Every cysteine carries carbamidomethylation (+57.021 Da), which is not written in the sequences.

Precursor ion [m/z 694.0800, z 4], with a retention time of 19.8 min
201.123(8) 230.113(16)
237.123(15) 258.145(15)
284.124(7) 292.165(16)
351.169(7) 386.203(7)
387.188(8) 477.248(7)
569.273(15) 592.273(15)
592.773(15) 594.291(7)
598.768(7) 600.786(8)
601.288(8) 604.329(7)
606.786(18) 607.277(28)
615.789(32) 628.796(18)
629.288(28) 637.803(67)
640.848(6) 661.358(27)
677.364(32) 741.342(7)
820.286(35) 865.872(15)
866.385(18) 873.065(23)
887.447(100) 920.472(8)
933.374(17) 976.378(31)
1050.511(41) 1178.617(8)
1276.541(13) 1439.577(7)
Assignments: 604.33 (y5); 661.36 (y6 +G); 887.45 (y8 +PE); 1050.51 (y9 +Y); 873.07 (y22^3); 976.38 (b9); 258.15 (y2-H2O); 386.20 (y3-H2O); 387.19 (y3-NH3); 284.12 (int. PEG); 569.27 (int. NYKY)
Possible sequences: {"GVGSDRCEDITQNYKYPEGSLQEK": "90%"}
Modifications: only the fixed ones
Calculated mass: 2772.2661 Da
Share of listed intensity explained: 37%
Backbone bonds with an ion: 6 of 23
Protein match: Protein 4.2 (EPB42, P16452)
Species: Homo sapiens
Order not fixed by the main ion series: G1-V2, G3-D9, I10-K15, P17-E18, S20-K24

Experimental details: The sample was sourced from Homo sapiens. Recorded for this sample: material: lung tissue; clinical group: adjacent non-tumor lung; method: label-free LC-MS/MS, Q Exactive, basic reversed-phase fractionation; fraction: bRPLC fraction 07. The enzyme used for digestion was trypsin. The fragmentation method was HCD.